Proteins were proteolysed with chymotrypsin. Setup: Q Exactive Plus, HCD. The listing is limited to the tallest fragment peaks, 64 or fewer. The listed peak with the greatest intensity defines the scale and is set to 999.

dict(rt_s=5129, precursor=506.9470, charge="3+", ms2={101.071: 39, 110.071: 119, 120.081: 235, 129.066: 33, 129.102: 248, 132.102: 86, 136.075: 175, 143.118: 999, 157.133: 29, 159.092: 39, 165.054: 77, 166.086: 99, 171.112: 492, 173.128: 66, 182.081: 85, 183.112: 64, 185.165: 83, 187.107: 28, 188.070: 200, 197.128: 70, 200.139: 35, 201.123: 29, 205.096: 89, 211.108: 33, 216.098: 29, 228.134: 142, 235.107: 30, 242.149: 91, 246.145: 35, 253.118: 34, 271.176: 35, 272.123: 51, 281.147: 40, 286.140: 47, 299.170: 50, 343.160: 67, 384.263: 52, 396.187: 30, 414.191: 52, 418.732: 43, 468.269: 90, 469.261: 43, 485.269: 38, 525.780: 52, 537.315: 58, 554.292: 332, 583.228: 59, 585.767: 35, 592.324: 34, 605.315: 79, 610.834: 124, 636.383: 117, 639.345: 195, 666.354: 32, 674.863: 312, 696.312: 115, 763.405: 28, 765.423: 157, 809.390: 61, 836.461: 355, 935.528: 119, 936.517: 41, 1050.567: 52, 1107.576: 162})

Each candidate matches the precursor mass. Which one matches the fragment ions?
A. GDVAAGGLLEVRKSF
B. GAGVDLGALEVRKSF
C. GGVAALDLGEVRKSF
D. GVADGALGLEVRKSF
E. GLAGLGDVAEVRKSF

E.

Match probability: 99%
Annotated peaks: int. AG-28 at 101.071, imm. F at 120.081, int. AG at 129.066, a2 at 143.118, y1 at 166.086, b2 at 171.112, int. GLG at 228.134, y2-18 at 235.107, b3 at 242.149, y2 at 253.118, a4 at 271.176, int. GDV at 272.123, int. LGD at 286.140, b4 at 299.170, int. GLGD at 343.160, y7(2+) at 418.732, y8(2+) at 468.269, y9(2+) at 525.780, y4 at 537.315, y10(2+) at 554.292, y11(2+) at 610.834, y5 at 636.383, y12(2+) at 639.345, y13-17(2+) at 666.354, y13(2+) at 674.863, y6 at 765.423, y7 at 836.461, y8 at 935.528, y10 at 1107.576